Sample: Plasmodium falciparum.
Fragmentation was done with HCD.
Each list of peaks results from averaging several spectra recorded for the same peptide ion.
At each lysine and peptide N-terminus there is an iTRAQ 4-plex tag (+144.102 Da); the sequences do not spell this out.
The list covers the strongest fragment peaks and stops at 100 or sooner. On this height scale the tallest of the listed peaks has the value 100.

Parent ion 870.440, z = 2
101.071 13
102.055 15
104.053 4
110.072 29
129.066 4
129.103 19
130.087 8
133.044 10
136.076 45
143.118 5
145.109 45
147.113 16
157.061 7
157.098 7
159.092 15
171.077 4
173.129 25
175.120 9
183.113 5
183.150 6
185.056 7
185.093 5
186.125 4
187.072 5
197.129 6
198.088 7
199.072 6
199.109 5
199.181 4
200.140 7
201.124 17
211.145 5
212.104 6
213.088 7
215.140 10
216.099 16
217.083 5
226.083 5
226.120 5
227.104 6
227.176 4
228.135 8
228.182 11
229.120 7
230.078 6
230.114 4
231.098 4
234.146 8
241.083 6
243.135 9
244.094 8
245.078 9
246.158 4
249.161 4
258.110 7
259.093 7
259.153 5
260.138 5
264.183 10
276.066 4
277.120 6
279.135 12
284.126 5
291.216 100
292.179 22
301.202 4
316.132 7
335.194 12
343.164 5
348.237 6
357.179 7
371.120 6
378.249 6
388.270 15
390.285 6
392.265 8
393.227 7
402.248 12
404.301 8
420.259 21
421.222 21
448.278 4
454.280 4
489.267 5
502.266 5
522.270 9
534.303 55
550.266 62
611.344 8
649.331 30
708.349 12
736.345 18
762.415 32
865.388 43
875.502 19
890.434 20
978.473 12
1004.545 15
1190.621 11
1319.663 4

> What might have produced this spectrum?
FEEWEILDNEK
How sure: 0.99

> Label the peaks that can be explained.
Imm-E = 102.055; whole tag = 145.109; Imm-W = 159.092; int. IL-CO = 199.181; int. LD-CO = 201.124; int. EI-CO = 215.140; int. NE-CO = 216.099; int. NE-H2O = 226.083; int. IL = 227.176; int. LD = 229.120; int. DN = 230.078; int. EE-CO = 231.098; int. EE-H2O = 241.083; int. EI = 243.135; int. NE = 244.094; int. EE = 259.093; a1 = 264.183; y1 = 291.216; b1 = 292.179; int. EW = 316.132; int. LDN = 343.164; a2 = 393.227; y2-H2O = 402.248; y2 = 420.259; b2 = 421.222; a3 = 522.270; y3 = 534.303; b3 = 550.266; y4 = 649.331; a4 = 708.349; b4 = 736.345; y5 = 762.415; b5 = 865.388; y6 = 875.502; b6 = 978.473; y7 = 1004.545; y8 = 1190.621; y9 = 1319.663

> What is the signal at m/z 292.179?
You are looking at b1 at m/z 292.179, which corresponds to the first residue (F), charge 1+.